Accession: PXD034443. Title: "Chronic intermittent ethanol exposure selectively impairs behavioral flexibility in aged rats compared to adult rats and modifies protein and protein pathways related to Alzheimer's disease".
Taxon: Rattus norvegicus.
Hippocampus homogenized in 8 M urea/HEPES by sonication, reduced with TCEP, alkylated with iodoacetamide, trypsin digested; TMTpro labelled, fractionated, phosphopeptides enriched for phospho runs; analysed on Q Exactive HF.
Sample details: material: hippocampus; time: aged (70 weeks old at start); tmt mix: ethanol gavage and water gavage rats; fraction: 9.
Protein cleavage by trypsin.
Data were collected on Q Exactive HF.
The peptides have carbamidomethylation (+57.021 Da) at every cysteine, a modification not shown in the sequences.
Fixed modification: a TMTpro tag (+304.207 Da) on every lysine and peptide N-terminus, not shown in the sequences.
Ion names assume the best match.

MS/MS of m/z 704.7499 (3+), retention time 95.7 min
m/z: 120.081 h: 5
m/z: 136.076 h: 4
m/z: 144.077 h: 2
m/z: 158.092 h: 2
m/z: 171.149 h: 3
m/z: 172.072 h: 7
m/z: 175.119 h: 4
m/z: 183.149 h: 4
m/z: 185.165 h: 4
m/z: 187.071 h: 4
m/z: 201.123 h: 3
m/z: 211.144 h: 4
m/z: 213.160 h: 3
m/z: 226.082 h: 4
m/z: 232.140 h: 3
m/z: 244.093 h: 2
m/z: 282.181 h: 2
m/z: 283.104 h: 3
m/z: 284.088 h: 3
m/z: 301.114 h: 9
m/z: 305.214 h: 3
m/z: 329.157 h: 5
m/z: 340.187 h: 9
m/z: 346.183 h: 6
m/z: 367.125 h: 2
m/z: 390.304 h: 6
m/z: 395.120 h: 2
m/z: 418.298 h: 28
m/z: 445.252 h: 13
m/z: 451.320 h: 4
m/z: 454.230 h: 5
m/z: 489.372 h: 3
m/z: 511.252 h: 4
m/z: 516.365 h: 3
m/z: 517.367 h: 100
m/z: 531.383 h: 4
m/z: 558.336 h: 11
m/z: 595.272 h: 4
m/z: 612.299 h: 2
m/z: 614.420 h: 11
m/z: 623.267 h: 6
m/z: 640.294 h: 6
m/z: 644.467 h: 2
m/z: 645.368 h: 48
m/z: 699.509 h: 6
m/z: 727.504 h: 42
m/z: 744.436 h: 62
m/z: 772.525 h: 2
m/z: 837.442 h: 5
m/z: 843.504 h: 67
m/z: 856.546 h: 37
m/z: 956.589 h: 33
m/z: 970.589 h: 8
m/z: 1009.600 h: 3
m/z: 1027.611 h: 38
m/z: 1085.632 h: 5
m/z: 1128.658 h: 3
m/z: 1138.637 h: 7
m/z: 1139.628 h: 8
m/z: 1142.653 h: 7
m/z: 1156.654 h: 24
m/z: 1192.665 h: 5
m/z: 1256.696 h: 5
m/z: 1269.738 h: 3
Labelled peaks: 144.077 -> internal-NG-CO; 158.092 -> y1-NH3; 172.072 -> internal-NG; 175.119 -> y1; 183.149 -> internal-PL-CO; 185.165 -> internal-IV-CO; 187.071 -> internal-GE; 201.123 -> internal-SL; 211.144 -> internal-PL; 213.160 -> internal-IV; 226.082 -> internal-EN-H2O; 232.140 -> y2; 244.093 -> internal-EN; 283.104 -> internal-ENG-H2O; 301.114 -> internal-ENG; 305.214 -> whole tag; 329.157 -> y3-NH3; 340.187 -> internal-PLE; 346.183 -> y3; 390.304 -> a1; 418.298 -> b1; 445.252 -> y4; 454.230 -> internal-PLEN; 489.372 -> a2; 511.252 -> internal-PLENG; 517.367 -> b2; 558.336 -> y5; 614.420 -> b3; 640.294 -> internal-PLENGE; 645.368 -> y6; 699.509 -> a4; 727.504 -> b4; 744.436 -> y7; 843.504 -> y8; 856.546 -> b5; 956.589 -> y9; 970.589 -> b6; 1009.600 -> b7-H2O; 1027.611 -> b7; 1085.632 -> y10; 1128.658 -> a8; 1138.637 -> b8-H2O; 1139.628 -> b8-NH3; 1142.653 -> y11; 1156.654 -> b8; 1256.696 -> y12; 1269.738 -> b9
Call: IVPLENGEIVVSLVNGR
Confidence in the match: very strong, 99%
Share of listed intensity explained: 92%
Order not shown by the fragments: none